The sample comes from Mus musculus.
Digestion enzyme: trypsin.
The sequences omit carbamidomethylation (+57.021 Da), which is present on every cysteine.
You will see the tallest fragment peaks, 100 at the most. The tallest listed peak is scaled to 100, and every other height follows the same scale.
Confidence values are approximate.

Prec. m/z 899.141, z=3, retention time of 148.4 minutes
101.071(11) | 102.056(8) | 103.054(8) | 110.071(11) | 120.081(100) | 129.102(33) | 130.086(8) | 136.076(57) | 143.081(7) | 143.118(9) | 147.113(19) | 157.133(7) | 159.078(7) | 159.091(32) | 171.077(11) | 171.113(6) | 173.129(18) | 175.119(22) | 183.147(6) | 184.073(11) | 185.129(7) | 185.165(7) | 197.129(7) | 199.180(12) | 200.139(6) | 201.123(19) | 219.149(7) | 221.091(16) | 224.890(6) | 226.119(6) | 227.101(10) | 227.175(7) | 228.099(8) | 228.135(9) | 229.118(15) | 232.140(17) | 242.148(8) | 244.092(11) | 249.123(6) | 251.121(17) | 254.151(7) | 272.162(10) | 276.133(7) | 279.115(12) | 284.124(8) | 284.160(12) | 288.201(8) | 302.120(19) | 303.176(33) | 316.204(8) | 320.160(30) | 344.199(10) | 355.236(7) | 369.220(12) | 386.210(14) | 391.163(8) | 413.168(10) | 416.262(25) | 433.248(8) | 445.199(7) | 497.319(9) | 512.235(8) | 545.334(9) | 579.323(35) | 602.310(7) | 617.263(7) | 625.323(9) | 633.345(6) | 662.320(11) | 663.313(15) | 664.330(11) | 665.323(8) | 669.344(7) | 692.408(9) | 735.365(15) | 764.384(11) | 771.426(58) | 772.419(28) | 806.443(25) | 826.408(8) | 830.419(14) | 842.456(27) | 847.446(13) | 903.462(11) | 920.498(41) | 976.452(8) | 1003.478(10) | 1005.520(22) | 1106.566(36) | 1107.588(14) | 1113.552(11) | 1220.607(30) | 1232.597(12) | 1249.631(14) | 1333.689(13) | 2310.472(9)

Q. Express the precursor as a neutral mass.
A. 2694.401 Da, found by subtracting 1.00728 from the m/z and multiplying the difference by 3.

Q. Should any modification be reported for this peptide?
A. No modifications to list.

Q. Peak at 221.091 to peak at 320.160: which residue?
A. The spacing of 99.069 matches valine (V), whose residue mass is 99.068.

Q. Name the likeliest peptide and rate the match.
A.
- YGVISTGTLIEDLLNWNNLYIAGR (confidence 99%)

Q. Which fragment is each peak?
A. {"175.119": "y1", "232.140": "y2", "303.176": "y3", "416.262": "y4", "579.323": "y5", "692.408": "y6", "806.443": "y7", "920.498": "y8", "1106.566": "y9", "1220.607": "y10", "1333.689": "y11", "221.091": "b2", "320.160": "b3", "433.248": "b4", "1249.631": "b12", "903.462": "y8-NH3", "602.310": "y10-NH3^2", "242.148": "int. IAG", "254.151": "int. GTL-H2O", "272.162": "int. GTL", "102.056": "Imm-E", "136.076": "Imm-Y", "159.091": "Imm-W"}

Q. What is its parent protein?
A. Phosphatidate cytidylyltransferase, mitochondrial (Tamm41, Q3TUH1), residues 110 to 133.

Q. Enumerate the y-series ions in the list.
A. y1, y2, y3, y4, y5, y6, y7, y8, y9, y10 and y11.

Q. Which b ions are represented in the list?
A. b2, b3, b4 and b12.